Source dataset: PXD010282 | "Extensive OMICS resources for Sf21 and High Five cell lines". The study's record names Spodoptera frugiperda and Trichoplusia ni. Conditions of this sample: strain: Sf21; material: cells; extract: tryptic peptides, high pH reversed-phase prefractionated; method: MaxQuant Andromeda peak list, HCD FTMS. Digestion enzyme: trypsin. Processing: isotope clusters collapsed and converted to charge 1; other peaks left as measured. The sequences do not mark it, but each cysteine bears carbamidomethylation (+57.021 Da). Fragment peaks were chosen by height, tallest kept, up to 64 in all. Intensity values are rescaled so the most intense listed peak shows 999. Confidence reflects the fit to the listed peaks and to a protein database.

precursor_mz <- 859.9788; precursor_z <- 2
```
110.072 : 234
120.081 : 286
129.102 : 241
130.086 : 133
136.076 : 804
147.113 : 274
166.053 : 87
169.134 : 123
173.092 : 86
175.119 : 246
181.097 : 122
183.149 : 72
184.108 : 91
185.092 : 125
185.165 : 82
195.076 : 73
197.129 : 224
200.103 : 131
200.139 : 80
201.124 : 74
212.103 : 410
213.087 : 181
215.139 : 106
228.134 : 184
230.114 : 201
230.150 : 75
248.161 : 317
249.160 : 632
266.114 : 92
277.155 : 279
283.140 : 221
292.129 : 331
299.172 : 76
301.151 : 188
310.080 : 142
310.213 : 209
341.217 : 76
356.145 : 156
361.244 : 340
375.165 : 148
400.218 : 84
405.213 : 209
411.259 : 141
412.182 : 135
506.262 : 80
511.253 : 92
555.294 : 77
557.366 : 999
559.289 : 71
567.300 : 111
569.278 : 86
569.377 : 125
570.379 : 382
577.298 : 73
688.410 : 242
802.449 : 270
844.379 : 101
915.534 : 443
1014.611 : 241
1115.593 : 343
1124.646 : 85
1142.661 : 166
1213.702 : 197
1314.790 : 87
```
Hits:
* LYQTAQVLNMPVLTK, probability 99%
Precursor error: -0.4 ppm; Residues whose order the peaks leave open: L1-Y2, P11-V12
Assignments:
147.113 → y1
248.161 → y2
361.244 → y3
557.366 → y5
688.410 → y6
802.449 → y7
915.534 → y8
1014.611 → y9
1142.661 → y10
1213.702 → y11
277.155 → b2
405.213 → b3
506.262 → b4
577.298 → b5
129.102 → y1-H2O
130.086 → y1-NH3
230.150 → y2-H2O
1124.646 → y10-H2O
559.289 → b5-H2O
249.160 → a2
169.134 → internal-PV-CO
173.092 → internal-TA
197.129 → internal-PV
200.103 → internal-AQ
200.139 → internal-QV-CO
212.103 → internal-QT-H2O
215.139 → internal-LT
228.134 → internal-QV
230.114 → internal-QT
283.140 → internal-QTA-H2O
292.129 → internal-YQ
299.172 → internal-AQV
301.151 → internal-QTA
310.213 → internal-PVL
341.217 → internal-QVL
400.218 → internal-TAQV
411.259 → internal-PVLT
136.076 → Y immonium